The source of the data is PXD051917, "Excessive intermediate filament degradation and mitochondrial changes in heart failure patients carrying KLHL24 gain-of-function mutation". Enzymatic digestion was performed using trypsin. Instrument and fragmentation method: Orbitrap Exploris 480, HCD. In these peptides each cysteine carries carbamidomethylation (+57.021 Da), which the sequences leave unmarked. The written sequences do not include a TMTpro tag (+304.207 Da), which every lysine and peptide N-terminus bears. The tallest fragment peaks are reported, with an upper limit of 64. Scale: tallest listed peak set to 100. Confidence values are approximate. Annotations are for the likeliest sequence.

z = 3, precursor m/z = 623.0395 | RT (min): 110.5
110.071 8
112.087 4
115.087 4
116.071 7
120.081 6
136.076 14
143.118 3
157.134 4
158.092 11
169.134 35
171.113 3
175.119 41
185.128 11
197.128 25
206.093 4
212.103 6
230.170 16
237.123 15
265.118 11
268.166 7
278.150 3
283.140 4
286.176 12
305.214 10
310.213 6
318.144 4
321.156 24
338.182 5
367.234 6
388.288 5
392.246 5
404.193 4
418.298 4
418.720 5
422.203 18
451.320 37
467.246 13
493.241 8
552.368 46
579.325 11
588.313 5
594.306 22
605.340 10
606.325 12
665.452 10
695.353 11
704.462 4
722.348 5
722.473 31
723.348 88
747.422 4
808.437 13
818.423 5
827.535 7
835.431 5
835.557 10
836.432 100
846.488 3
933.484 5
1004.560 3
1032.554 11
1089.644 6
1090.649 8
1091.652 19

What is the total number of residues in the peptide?
Number of residues: 12.

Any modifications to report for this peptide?
No, there is none to report.

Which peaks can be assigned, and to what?
451.320: y1, 552.368: y2, 665.452: y3, 722.473: y4, 835.557: y5, 392.246: b1, 594.306: b3, 723.348: b4, 836.432: b5, 933.484: b6, 1032.554: b7, 704.462: y4-H2O, 818.423: b5-H2O, 695.353: a4, 808.437: a5, 1004.560: a7, 143.118: int. LG-CO, 169.134: int. PV-CO, 171.113: int. LG, 197.128: int. PV, 310.213: int. LPV, 367.234: int. PVLG, 305.214: tag ion

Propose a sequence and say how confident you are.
{"SSDELPVLGLTK": "near certain"}

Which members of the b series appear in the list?
b1, b3, b4, b5, b6 and b7.

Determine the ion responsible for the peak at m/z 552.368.
The m/z 552.368 peak is y2, meaning the last 2 residues (TK), charge 1+.

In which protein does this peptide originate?
Galectin-3-binding protein (LGALS3BP, Q08380), residues 497 to 508.